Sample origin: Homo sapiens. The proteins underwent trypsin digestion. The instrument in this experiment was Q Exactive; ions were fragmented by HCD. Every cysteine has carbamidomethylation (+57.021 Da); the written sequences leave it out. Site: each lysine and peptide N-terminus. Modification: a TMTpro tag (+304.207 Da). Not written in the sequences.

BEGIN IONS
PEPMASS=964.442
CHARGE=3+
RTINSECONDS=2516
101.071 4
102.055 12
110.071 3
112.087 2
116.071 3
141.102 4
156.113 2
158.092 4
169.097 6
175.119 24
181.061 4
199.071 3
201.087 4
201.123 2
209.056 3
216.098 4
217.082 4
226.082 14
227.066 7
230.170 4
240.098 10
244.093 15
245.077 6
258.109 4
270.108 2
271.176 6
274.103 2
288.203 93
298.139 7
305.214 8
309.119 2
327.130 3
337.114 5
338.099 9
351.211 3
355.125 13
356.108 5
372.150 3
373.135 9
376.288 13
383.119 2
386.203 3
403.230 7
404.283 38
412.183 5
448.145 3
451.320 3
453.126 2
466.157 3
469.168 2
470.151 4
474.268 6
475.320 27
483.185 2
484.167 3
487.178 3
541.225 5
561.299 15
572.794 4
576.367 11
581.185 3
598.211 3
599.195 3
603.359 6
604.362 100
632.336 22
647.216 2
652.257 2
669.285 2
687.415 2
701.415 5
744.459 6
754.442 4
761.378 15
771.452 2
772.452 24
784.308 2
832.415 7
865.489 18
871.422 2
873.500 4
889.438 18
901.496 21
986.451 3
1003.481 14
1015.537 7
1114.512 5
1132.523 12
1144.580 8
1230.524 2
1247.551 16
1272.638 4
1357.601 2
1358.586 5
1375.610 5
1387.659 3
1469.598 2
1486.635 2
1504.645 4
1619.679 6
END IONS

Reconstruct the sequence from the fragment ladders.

The precursor appears at m/z 964.442 with charge 3+; its neutral mass is 2890.304 Da.

y series, reading in from the C-terminus, initial value water plus a proton (19.018):
y1 175.119: +156.101 = R
y2 288.203: +113.084 = L/I
y3 403.230: +115.027 = D
y4 474.268: +71.038 = A
y5 561.299: +87.031 = S
y6 632.336: +71.037 = A
y7 761.378: +129.042 = E
y8 832.415: +71.037 = A
y9 889.438: +57.023 = G
y10 1003.481: +114.043 = N
y11 1132.523: +129.042 = E
y12 1247.551: +115.028 = D
y13 1375.610: +128.059 = Q
y14 1504.645: +129.035 = E
y15 1619.679: +115.034 = D
The whole peptide (MH+) lies 1271.63 above the last y ion, matching an unresolved gap

The b ions, taken from the N-terminus, build up from a proton (1.007):
b1 404.283: +403.276 = V with the terminal +304.21
b2 475.320: +71.037 = A
b3 604.362: +129.042 = E
b4 701.415: +97.053 = P
b5 772.452: +71.037 = A
b6 901.496: +129.044 = E
b7 1015.537: +114.041 = N
b8 1144.580: +129.043 = E
b9 1272.638: +128.058 = Q
b10 1387.659: +115.021 = D

With a calculated mass of 2890.303 Da, VAEPAENEQDEQDENGAEASADLR is the matched peptide. Caveat: nothing in these steps tells L from I.

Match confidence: 0.99
Fragment matches: [(175.119, "y1"), (288.203, "y2"), (403.230, "y3"), (474.268, "y4"), (561.299, "y5"), (632.336, "y6"), (761.378, "y7"), (832.415, "y8"), (889.438, "y9"), (1003.481, "y10"), (1132.523, "y11"), (1247.551, "y12"), (1375.610, "y13"), (1504.645, "y14"), (1619.679, "y15"), (404.283, "b1"), (475.320, "b2"), (604.362, "b3"), (701.415, "b4"), (772.452, "b5"), (901.496, "b6"), (1015.537, "b7"), (1144.580, "b8"), (1272.638, "b9"), (1387.659, "b10"), (158.092, "y1-NH3"), (271.176, "y2-NH3"), (386.203, "y3-NH3"), (871.422, "y9-H2O"), (986.451, "y10-NH3"), (1114.512, "y11-H2O"), (1230.524, "y12-NH3"), (1357.601, "y13-H2O"), (1358.586, "y13-NH3"), (1486.635, "y14-H2O"), (754.442, "b5-H2O"), (376.288, "a1"), (576.367, "a3"), (744.459, "a5"), (873.500, "a6"), (141.102, "internal PA-CO"), (169.097, "internal PA"), (201.087, "internal AE"), (216.098, "internal EN-CO"), (217.082, "internal DE-CO"), (226.082, "internal EN-H2O"), (227.066, "internal DE-H2O"), (240.098, "internal EQ-H2O"), (244.093, "internal EN"), (245.077, "internal DE"), (258.109, "internal EQ"), (274.103, "internal SAD"), (298.139, "internal AEP"), (355.125, "internal ENE-H2O"), (372.150, "internal NEQ"), (373.135, "internal ENE"), (412.183, "internal PAEN"), (487.178, "internal NEQD"), (541.225, "internal PAENE"), (669.285, "internal PAENEQ"), (101.071, "immonium Q"), (102.055, "immonium E"), (112.087, "immonium R-NH3"), (305.214, "intact tag")]